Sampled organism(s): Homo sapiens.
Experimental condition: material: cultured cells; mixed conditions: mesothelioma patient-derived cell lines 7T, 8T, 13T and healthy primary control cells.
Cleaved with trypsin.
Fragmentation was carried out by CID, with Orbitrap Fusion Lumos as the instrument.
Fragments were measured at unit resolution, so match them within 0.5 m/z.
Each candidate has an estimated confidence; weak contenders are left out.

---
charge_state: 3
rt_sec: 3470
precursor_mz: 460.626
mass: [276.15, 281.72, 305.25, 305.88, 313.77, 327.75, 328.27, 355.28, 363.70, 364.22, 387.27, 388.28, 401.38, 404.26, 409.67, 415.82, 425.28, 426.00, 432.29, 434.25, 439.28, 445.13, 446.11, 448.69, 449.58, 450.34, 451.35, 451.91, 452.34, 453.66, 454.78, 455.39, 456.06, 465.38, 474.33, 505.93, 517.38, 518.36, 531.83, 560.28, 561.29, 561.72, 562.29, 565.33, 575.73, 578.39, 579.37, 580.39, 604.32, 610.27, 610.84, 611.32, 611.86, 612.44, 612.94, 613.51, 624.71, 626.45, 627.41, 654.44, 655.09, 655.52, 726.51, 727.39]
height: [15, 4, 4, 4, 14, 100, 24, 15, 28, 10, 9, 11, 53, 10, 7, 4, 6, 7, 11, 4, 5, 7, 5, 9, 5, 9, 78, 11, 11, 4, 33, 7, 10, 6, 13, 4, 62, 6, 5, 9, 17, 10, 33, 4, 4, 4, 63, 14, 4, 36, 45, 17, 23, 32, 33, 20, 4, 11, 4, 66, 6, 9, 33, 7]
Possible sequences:
1. [+304.2071]-VHLAGFK[+304.2071] - leaning
Annotated peaks: 451.35 (y1); 726.51 (y4); 364.22 (y4^2); 404.26 (b1); 654.44 (b3); 327.75 (b3^2); 465.38 (b6^2); 626.45 (a3); 454.78 (precursor-H2O^3); 727.39 (y4 isotope)